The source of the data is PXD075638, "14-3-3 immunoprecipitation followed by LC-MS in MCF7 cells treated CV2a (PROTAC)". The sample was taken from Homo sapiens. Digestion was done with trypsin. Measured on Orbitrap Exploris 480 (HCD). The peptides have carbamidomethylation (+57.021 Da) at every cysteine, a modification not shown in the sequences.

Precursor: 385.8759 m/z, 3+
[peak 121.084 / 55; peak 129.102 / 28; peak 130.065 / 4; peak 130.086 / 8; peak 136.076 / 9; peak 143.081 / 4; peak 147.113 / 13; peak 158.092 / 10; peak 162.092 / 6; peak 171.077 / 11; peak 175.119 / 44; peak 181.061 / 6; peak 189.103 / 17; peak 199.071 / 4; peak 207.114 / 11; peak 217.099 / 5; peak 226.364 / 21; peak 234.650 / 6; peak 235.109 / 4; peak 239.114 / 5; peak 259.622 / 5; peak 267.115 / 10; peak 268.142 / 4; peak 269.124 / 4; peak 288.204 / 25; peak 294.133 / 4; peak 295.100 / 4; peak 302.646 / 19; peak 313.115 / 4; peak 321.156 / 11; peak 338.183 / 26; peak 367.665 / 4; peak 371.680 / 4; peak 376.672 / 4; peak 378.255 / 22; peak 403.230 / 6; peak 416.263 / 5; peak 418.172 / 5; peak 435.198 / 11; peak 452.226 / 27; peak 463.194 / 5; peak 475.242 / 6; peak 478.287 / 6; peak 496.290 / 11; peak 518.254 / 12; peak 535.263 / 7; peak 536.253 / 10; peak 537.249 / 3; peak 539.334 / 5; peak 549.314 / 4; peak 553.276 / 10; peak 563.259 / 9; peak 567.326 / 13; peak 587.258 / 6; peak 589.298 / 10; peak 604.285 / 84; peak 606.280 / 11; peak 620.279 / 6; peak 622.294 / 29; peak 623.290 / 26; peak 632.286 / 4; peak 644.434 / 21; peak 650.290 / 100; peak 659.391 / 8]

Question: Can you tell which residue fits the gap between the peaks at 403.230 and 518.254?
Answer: The observed gap, 115.024, agrees with the residue mass of aspartate (D), 115.027.

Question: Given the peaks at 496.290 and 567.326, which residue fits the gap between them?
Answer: Gap 71.036: alanine (A), residue mass 71.037.

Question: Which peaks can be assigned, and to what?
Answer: {"158.092": "y_1-NH3", "175.119": "y_1", "268.142": "b_2-H2O", "269.124": "b_2-NH3", "288.204": "y_2", "403.230": "y_3", "496.290": "b_4", "518.254": "y_4", "539.334": "a_5", "549.314": "b_5-H2O", "567.326": "b_5", "589.298": "y_5"}

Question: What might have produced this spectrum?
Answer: {"ERPLAADDLR": "very strong, 99%"}